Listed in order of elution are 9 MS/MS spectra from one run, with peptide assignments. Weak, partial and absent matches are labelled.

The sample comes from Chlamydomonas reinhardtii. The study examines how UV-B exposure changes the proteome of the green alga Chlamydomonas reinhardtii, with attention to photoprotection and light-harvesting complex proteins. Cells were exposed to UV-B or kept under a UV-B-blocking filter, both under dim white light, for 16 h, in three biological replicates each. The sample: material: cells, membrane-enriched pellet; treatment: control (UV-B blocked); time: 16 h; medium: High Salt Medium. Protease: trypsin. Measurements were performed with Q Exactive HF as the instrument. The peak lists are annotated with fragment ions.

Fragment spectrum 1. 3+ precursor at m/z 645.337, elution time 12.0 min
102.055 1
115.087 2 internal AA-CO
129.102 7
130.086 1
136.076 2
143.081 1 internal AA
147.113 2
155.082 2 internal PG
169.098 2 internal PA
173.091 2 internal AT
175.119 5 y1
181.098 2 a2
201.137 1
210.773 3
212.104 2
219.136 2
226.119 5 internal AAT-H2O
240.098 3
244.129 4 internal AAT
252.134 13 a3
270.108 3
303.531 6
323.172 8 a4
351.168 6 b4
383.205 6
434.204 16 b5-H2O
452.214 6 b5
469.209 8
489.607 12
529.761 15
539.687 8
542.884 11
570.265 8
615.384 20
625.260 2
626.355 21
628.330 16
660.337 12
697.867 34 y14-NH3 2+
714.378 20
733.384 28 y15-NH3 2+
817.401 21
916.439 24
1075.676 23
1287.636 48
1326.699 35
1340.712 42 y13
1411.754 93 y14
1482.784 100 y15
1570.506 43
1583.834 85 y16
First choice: (pyro)-QPAATAAATTQGSRPGRPGR
Confidence in the match: 90%
PTMs: cyclisation to pyroglutamate on the N-terminus; Chemical formula: C79H132N30O27

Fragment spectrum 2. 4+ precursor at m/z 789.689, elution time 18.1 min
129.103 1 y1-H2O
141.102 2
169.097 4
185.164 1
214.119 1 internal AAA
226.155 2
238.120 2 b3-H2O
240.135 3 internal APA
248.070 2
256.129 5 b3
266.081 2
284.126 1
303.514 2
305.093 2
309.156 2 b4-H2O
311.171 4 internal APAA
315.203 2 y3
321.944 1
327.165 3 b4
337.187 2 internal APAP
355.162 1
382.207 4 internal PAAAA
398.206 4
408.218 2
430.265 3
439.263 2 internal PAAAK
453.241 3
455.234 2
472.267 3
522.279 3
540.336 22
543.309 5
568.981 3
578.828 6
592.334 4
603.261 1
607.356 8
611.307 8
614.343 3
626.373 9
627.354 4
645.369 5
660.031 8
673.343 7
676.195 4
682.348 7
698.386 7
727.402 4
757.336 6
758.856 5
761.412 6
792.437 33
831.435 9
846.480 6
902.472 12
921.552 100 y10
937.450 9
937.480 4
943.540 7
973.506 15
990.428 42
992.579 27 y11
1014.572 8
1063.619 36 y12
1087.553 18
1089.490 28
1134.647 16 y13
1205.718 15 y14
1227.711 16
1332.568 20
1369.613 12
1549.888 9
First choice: SAPAPAAAKPAPAPAAAAAPASAAAAAAPAAAAPKPAK
Confidence in the match: 60%

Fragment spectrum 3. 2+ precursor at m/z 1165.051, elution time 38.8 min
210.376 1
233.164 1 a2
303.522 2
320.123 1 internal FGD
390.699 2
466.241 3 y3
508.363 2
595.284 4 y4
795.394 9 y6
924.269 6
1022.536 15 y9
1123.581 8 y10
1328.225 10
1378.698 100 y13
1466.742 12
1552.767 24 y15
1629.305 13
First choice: LFGDASDASSPASTGAVTVEYQR
Confidence in the match: 90%
PTMs: none; Chemical formula: C99H153N27O38

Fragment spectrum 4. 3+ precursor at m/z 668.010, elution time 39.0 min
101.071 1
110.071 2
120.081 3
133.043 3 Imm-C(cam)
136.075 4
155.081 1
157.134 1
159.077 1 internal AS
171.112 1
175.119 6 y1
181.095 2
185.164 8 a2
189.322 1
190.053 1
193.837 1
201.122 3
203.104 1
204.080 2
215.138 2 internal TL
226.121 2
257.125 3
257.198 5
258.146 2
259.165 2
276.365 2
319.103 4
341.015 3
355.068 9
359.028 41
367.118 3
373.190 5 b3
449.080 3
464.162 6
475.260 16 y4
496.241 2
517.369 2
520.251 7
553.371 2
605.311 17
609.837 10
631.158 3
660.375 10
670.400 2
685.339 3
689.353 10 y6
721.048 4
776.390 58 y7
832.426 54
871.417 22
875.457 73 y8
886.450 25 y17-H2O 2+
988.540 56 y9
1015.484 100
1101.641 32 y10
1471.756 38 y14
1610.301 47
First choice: VLC(cam)ASPDGTLLVSVDKDGR
Confidence in the match: 90%
PTMs: carbamidomethylation on C3; Chemical formula: C84H144N24O30S

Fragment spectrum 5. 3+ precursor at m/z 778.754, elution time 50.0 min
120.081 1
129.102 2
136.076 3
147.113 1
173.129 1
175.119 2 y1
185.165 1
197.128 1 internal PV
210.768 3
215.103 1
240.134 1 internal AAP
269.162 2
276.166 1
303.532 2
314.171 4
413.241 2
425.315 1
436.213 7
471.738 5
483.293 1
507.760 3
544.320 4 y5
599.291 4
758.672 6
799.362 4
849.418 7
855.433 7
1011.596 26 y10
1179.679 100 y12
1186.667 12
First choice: ASQGATAAAAAAAAAPAPVATVAGLQR
Confidence in the match: 60%

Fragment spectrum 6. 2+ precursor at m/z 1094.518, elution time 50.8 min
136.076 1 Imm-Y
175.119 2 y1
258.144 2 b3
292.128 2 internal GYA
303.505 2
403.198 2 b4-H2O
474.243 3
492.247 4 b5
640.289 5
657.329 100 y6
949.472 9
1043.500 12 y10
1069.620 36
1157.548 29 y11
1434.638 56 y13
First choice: SLGYAYVNYNSALDPQAADR
Confidence in the match: 90%
PTMs: none; Chemical formula: C96H142N26O33

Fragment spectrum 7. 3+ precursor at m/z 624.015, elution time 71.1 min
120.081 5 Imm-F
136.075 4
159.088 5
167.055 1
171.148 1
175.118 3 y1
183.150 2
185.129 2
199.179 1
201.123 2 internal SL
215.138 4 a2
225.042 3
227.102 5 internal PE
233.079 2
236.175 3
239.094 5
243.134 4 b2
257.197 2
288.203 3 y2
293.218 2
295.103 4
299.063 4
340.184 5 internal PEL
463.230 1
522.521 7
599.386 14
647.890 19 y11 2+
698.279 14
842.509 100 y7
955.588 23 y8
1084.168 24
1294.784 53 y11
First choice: IEGEFPELLPIKESLR
Confidence in the match: 90%
PTMs: none; Chemical formula: C86H140N20O26

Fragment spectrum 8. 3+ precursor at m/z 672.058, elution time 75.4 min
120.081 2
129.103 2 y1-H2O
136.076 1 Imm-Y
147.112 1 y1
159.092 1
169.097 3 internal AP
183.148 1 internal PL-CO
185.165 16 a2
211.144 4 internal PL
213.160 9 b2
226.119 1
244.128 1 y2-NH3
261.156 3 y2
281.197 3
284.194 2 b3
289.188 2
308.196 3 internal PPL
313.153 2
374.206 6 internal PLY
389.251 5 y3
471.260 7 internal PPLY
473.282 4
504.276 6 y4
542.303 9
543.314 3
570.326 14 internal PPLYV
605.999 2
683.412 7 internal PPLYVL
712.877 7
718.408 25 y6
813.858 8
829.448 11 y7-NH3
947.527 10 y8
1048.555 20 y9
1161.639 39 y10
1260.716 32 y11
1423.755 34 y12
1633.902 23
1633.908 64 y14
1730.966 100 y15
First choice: LVAPPLYVLTTQTLDKNK
Confidence in the match: 99%
PTMs: none; Chemical formula: C93H156N22O27

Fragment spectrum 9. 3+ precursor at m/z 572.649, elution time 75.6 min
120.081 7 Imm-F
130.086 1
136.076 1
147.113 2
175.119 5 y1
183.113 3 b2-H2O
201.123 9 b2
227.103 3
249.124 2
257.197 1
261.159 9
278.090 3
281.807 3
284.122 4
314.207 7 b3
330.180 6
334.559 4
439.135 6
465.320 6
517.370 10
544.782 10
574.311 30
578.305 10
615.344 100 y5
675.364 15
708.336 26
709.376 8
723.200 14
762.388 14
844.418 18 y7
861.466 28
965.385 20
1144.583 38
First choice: TVLFLNLANDPTIER
Confidence in the match: 90%
PTMs: none; Chemical formula: C77H126N20O24